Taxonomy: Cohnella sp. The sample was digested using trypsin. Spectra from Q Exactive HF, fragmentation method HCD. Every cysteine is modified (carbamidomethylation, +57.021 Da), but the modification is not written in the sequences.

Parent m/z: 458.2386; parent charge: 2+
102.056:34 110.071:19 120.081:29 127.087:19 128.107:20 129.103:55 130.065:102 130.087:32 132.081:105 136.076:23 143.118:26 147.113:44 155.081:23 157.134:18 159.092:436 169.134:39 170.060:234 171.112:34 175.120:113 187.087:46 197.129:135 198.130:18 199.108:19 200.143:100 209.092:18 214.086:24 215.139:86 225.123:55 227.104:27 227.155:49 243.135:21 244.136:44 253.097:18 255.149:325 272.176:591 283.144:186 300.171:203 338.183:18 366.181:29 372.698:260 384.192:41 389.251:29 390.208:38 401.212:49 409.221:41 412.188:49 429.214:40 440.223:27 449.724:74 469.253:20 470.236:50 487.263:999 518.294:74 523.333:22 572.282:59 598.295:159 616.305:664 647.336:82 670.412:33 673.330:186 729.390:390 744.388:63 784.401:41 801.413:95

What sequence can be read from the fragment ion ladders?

Precursor (2+) at m/z 458.2386: neutral mass 914.463 Da.

y series (read from the C-terminus; start 19.018, water plus a proton):
y1 175.120: +156.102 = R
y3 390.208: +215.088 = possibly N + T, or Q + S
y4 487.263: +97.055 = P
y5 616.305: +129.042 = E
y6 729.390: +113.085 = L/I
Delta mass, final y ion to intact peptide (MH+): 186.08 = W

b series, read from the N-terminus, starting from a proton (1.007):
b2 300.171: +299.164 = possibly L/I + W
b3 429.214: +129.043 = E

The steps fix WLEP<gap 215.088>R, where a mass stands for residues that they leave open. Read L as L or I.

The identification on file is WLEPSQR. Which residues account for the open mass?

The gap of 215.088 is SQ, calculated 215.091.
Its calculated mass is 914.461 Da, and the precursor gives 914.463.

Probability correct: 0.99
Explained peaks: {"487.263": "y4", "616.305": "y5", "272.176": "a2", "159.092": "Imm-W", "729.390": "y6", "300.171": "b2", "598.295": "y5-H2O", "175.120": "y1", "215.139": "int. LE-CO", "449.724": "parent-NH3++", "225.123": "int. LE-H2O", "470.236": "y4-NH3", "244.136": "y4++", "429.214": "b3", "390.208": "y3", "102.056": "Imm-E", "227.104": "int. EP", "243.135": "int. LE", "469.253": "y4-H2O", "199.108": "int. EP-CO", "209.092": "int. EP-H2O"}
Likely co-fragmented peptide: LGPEEITR (2+, m/z 457.75): b2 171.112, y3 389.251, y4 518.294, y5 647.336, y6 744.388, y7 801.413